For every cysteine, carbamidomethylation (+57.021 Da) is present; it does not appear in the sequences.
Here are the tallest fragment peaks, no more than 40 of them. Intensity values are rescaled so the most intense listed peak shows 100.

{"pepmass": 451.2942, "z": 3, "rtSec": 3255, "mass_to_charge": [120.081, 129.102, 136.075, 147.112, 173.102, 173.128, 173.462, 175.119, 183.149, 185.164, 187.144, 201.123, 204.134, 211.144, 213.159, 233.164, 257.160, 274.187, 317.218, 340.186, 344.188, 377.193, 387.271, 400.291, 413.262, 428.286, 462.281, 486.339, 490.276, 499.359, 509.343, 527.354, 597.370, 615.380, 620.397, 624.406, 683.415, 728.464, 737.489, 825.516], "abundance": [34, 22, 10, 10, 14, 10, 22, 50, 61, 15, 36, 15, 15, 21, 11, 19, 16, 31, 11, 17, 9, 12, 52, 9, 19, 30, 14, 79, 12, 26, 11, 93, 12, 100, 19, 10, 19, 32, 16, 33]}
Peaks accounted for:
175.119  y1+ +R
274.187  y2+ +V
387.271  y3+ +I
486.339  y4+ +V
615.380  y5+ +E
728.464  y6+ +L
825.516  y7+ +P
413.262  y7++
428.286  b4+
527.354  b5+ +V
624.406  b6+ +P
737.489  b7+ +L
257.160  y2-NH3+
597.370  y5-H2O+
211.144  b2-NH3+
509.343  b5-H2O+
400.291  a4+
499.359  a5+
173.128  internal SI-CO
185.164  internal IV-CO
201.123  internal SI
213.159  internal IV
340.186  internal PLE
Peptide: KVSIVPLEVIVR
Confidence: secure, 99%
Mods: none
Theoretical neutral mass: 1350.8599 Da
Error: +0.7 ppm
Share of listed intensity explained: 68%
Bond coverage: 8 of 11
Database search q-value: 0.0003
Neutral mass: 1350.861 Da
Stretches of unproven order: K1-I4

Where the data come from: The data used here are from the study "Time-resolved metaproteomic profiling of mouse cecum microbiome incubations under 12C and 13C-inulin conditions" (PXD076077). Digestion was done with trypsin. Instrument and fragmentation method: Orbitrap Fusion, HCD.